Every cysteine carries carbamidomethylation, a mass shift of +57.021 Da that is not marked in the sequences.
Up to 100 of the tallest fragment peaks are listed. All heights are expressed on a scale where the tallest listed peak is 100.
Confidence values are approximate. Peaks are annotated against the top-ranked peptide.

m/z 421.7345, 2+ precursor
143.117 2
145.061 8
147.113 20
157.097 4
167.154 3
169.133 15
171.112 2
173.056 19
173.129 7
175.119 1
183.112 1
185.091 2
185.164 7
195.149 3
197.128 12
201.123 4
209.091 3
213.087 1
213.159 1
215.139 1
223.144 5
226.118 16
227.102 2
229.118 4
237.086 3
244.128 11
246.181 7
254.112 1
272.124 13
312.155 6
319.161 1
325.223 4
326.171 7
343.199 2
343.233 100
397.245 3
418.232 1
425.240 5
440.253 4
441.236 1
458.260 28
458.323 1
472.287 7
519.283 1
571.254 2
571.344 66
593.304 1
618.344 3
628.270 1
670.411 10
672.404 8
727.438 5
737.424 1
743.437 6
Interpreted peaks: 147.113 y1; 246.181 y2; 343.233 y3; 458.260 y4; 571.344 y5; 670.411 y6; 727.438 y7; 173.056 b2; 272.124 b3; 325.223 y3-H2O; 440.253 y4-H2O; 441.236 y4-NH3; 254.112 b3-H2O; 145.061 a2; 244.128 a3; 157.097 int GV; 169.133 int PV-CO; 185.091 int DP-CO; 185.164 int VI-CO; 197.128 int PV; 201.123 int ID-CO; 213.087 int DP; 213.159 int VI; 229.118 int ID; 312.155 int DPV; 326.171 int IDP; 425.240 int VIDP
Interpretation: DGVIDPVK
Match probability: 99%
Not ruled out: nothing close
Modifications: none | Bond coverage: 7 of 7 | From protein: Chaperonin GroEL (groEL, Q6MRI1) | Residues: 490-497 | Taxon: Bdellovibrio bacteriovorus | Neutral mass: 841.454 Da

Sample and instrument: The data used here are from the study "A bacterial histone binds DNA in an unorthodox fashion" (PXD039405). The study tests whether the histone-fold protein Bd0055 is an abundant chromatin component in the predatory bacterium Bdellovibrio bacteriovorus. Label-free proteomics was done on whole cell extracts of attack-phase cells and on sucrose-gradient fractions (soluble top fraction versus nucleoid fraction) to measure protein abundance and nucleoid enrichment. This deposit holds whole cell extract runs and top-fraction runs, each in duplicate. Sample details: organism: Bdellovibrio bacteriovorus; material: cells; extract: whole cell extract; method: Q Exactive, HCD, 120 min gradient. Proteins were subjected to digestion with trypsin. The experiment used HCD for fragmentation.